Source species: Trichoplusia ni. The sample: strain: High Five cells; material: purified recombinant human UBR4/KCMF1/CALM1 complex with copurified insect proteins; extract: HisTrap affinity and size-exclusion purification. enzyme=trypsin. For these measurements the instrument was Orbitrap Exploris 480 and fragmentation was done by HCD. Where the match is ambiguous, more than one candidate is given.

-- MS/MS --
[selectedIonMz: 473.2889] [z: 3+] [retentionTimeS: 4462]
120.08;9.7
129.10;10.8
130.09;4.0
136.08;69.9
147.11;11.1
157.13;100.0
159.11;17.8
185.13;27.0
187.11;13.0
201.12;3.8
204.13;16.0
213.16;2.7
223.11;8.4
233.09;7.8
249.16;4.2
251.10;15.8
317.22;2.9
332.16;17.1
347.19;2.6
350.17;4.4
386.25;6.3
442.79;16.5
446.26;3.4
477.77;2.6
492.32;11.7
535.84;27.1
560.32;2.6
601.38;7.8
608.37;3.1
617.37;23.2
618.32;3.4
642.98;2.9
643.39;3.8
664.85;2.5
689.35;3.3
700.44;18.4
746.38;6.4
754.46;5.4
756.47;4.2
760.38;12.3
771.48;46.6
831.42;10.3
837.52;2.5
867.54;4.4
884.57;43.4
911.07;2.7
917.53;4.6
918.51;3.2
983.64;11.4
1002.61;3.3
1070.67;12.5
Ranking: {"ALYSVLAVRQIGK": "high"}
PTMs: none
Chemical formula: C65H112N18O17
Error: -0.3 ppm
Cleavages seen: 10 of 12
Peak labels:
- y1-H2O, 129.10
- y1-NH3, 130.09
- imm. Y, 136.08
- y1, 147.11
- a2, 157.13
- y3²⁺, 159.11
- b2, 185.13
- y2-NH3, 187.11
- y2, 204.13
- internal VL, 213.16
- internal YS-CO, 223.11
- internal YS-H2O, 233.09
- internal YS, 251.10
- y3, 317.22
- internal YSV-H2O, 332.16
- internal YSV, 350.17
- y7²⁺, 386.25
- y8²⁺, 442.79
- y9²⁺, 492.32
- y10²⁺, 535.84
- y5, 601.38
- y11²⁺, 617.37
- y6, 700.44
- y7-NH3, 754.46
- y7, 771.48
- y8-NH3, 867.54
- y8, 884.57
- y9, 983.64
- y10, 1070.67